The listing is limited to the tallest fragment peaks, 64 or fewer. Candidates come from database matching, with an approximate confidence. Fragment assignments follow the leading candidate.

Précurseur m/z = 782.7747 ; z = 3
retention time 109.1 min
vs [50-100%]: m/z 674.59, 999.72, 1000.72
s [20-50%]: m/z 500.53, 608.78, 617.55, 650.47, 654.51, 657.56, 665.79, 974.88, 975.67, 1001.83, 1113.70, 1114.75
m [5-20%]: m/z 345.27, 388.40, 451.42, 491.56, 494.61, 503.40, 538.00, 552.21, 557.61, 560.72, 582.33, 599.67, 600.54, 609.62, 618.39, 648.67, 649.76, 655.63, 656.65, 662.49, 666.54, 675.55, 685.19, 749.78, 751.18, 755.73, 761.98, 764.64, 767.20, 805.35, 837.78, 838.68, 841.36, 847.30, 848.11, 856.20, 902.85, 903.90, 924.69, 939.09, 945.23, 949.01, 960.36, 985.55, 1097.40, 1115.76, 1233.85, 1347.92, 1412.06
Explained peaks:
  345.27 y3
  491.56 y9-H2O²⁺
  500.53 y9²⁺
  503.40 b6²⁺
  557.61 y10²⁺ or y5
  617.55 b8²⁺
  654.51 y6
  674.59 b9²⁺
  847.30 b12²⁺
  999.72 y9
  1000.72 y9+i
  1113.70 y10
  1114.75 y10+i
  1233.85 b8
  1347.92 b9
Proposed peptide: SEELNK[TMTpro]DLNPFTPLVGIR
Reliability: 99%
Not ruled out: n/a
Mods: a TMTpro tag on K6
Formula: C99[13C]7H173N25[15N]2O32
Monoisotopic mass: 2345.2916 Da
Matched intensity: 41%
Bond coverage: 5 of 17
Species: Homo sapiens
Measured neutral mass: 2345.302 Da
Order not fixed by the main ion series: S1-K6, D7-L8, P10-T12, P13-V15, G16-R18

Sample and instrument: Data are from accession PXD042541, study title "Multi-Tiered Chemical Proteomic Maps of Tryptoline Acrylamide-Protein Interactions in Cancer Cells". The sample comes from Homo sapiens. Conditions of this sample: strain: Ramos; material: cells. Proteins were subjected to digestion with trypsin. Note that fragmentation was by CID. Fragment tolerance: 0.5 m/z.